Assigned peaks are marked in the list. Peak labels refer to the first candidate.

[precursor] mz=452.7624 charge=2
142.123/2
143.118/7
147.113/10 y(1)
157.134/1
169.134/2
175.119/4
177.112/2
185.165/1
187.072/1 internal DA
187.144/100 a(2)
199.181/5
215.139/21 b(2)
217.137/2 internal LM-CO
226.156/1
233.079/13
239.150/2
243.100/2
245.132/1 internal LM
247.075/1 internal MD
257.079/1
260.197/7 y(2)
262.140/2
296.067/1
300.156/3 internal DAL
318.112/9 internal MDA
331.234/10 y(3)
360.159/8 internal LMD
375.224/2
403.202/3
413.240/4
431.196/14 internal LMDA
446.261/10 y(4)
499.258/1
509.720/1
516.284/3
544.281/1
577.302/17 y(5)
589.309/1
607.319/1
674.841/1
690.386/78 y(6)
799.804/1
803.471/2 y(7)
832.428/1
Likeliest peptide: TLLMDALK [confident]
Formula: C40H73N9O12S; Cleavages seen: 7 of 7; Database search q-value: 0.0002; Protein: RNA N(6)-adenosine-methyltransferase METTL16 (Mettl16, Q9CQG2); Location: 164-171; Protein's organism: Mus musculus; Neutral mass: 903.510 Da

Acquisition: Source species: Mus musculus. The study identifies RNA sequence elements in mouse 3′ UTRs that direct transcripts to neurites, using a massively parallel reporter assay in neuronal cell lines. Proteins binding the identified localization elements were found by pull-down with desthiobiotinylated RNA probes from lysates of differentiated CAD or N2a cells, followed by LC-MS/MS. Experimental condition: material: RNA pull-down eluate from differentiated neuronal cell lysate; extract: desthiobiotinylated RNA affinity purification. The sample was digested using trypsin. Instrument for these spectra: Q Exactive HF. The software merged each recognised isotope cluster into one peak at charge 1.